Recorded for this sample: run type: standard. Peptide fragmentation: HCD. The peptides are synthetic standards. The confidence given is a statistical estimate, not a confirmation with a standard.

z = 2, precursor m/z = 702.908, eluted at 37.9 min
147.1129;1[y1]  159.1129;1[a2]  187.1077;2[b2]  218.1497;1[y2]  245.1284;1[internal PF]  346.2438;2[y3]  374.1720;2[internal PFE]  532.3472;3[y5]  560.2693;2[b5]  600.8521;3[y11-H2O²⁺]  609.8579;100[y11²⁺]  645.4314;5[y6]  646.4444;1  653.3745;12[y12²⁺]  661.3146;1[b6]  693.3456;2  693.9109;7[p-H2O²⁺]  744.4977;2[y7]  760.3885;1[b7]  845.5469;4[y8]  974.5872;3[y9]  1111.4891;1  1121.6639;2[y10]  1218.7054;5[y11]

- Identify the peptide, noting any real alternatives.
  VSPFETVISVKAK
Confidence: almost certain

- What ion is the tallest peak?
  The peak at m/z 609.8579 is y11²⁺: the last 11 residues (PFETVISVKAK), charge 2+.